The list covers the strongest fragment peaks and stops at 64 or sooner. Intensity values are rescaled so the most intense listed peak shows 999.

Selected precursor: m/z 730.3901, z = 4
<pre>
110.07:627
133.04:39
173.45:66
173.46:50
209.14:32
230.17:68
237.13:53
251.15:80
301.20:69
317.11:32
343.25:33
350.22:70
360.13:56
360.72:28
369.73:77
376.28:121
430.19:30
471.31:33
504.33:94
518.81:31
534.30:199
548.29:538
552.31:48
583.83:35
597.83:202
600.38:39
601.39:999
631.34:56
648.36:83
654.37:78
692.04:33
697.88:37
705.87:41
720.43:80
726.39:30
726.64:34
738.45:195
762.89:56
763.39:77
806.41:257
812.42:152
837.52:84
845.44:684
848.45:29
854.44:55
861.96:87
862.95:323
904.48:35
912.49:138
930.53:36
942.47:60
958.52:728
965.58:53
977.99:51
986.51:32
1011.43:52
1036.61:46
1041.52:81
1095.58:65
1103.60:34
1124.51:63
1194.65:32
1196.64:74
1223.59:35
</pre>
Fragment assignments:
y1 +K(+229.16)	376.28
y2 +Q	504.33
y3 +P	601.39
y3^2+	301.20
y4 +H	738.45
y4^2+	369.73
y5 +V	837.52
y6 +Q	965.58
y7 +A	1036.61
y7^2+	518.81
y8 +C(+57.02)	1196.64
y9^2+ +V	648.36
y10^2+ +D	705.87
y11^2+ +N	762.89
y12^2+ +S	806.41
y13^2+ +I	862.95
y14^2+ +V	912.49
y16^3+ +LH	692.04
b1 +(+229.16)-L	343.25
b2 +Q	471.31
b3 +C(+57.02)	631.34
b5 +VD	845.44
b6 +L	958.52
b7 +H	1095.58
b7^2+	548.29
b8 +V	1194.65
b8^2+	597.83
b9^2+ +I	654.37
b10^2+ +S	697.88
b12^2+ +ND	812.42
b13^2+ +V	861.96
b16^2+ +C(+57.02)AQ	1041.52
y4-H2O	720.43
y13-NH3^2+	854.44
a6	930.53
internal HV-CO	209.14
internal HV	237.13
internal LH	251.15
internal SND	317.11
internal LHV	350.22
internal C(+57.02)AQ	360.13
internal ISND	430.19
imm. H	110.07
imm. C(cam)	133.04
cleaved tag	230.17
y11^2+ 13C	763.39
Call: (+229.16)-LQC(+57.02)VDLHVISNDVC(+57.02)AQVHPQK(+229.16)
Match confidence: confident, 99%
Modified residues: a TMT 6/10/11-plex tag on the N-terminus, carbamidomethylation on C3, carbamidomethylation on C14 and a TMT 6/10/11-plex tag on K21
Theoretical neutral mass: 2917.5308 Da
Error: +0.2 ppm
Taxon: Homo sapiens

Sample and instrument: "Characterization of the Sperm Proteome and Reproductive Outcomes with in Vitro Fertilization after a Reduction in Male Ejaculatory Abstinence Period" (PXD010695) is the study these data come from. The sample was sourced from Homo sapiens. The sample: material: sperm from semen; clinical group: normal. Proteolytic enzyme: trypsin. Instrument: Orbitrap Fusion; fragmentation: HCD.